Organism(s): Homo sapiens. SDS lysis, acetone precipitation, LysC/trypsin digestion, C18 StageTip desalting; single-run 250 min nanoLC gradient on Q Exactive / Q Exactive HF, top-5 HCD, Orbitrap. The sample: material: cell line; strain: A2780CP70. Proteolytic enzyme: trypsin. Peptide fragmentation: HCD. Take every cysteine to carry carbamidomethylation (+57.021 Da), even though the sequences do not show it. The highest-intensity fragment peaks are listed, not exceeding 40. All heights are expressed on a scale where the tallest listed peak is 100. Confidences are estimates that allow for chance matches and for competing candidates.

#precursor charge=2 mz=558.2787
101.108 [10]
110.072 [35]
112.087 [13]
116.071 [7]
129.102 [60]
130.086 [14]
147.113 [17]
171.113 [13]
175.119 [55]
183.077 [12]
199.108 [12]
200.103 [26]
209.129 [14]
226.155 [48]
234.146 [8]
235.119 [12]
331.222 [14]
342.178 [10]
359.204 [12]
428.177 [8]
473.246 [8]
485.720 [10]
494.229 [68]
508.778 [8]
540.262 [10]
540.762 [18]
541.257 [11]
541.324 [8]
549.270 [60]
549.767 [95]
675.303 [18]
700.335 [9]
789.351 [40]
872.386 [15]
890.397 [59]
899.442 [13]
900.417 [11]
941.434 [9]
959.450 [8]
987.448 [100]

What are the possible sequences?
KPTNDSNPSR
Chance of being right: 0.99

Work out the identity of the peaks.
- a1, 101.108
- imm(R-17), 112.087
- internal PT-28, 171.113
- y1, 175.119
- internal PT, 199.108
- b2-17, 209.129
- b2, 226.155
- y3-17, 342.178
- y3, 359.204
- internal PTND, 428.177
- y4, 473.246
- y9-17^2, 485.720
- y9^2, 494.229
- prec-18^2, 549.270
- prec-17^2, 549.767
- y6, 675.303
- y7, 789.351
- y8-18, 872.386
- y8, 890.397
- b9, 941.434
- y9, 987.448

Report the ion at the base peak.
What appears at m/z 987.448 is y9, namely the last 9 residues (PTNDSNPSR), charge 1+.

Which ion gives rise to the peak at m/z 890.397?
The peak at m/z 890.397 belongs to y8, i.e. the last 8 residues (TNDSNPSR), charge 1+.

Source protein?
Protein SPT2 homolog (SPTY2D1, Q68D10), residues 417 to 426.